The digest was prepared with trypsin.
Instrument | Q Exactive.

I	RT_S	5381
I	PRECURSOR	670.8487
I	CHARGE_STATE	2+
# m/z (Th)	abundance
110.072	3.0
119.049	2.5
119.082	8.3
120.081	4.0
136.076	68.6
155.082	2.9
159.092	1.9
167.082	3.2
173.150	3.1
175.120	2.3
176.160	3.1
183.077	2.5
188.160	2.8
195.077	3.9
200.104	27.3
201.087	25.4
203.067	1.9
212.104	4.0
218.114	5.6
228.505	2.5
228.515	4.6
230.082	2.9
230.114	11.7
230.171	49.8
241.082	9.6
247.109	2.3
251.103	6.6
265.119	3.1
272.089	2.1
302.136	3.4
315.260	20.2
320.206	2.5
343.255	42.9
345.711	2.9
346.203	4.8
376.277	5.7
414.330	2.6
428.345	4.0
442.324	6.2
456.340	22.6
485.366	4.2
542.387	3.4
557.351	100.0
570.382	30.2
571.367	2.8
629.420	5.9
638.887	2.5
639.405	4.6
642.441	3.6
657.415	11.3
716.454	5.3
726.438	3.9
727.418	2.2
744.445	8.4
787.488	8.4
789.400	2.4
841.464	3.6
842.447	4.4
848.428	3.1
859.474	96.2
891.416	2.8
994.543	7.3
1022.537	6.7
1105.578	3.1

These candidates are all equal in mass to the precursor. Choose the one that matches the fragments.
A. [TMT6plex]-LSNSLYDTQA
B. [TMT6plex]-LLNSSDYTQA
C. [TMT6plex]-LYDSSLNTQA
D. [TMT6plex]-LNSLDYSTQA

Candidate B.

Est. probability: 99%
Annotation: 136.08 [Y immonium], 200.10 [y2-H2O], 201.09 [y2-NH3], 203.07 [internal SD], 212.10 [internal TQ-H2O], 218.11 [y2], 230.11 [internal TQ], 230.17 [cleaved tag], 247.11 [internal YT-H2O], 265.12 [internal YT], 302.14 [y3-NH3], 315.26 [a1], 343.26 [b1], 428.35 [a2], 456.34 [b2], 542.39 [a3], 570.38 [b3], 629.42 [a4], 639.41 [b4-H2O], 657.42 [b4], 716.45 [a5], 726.44 [b5-H2O], 727.42 [b5-NH3], 744.45 [b5], 841.46 [b6-H2O], 842.45 [b6-NH3], 859.47 [b6], 994.54 [a7], 1022.54 [b7], 1105.58 [b8-H2O]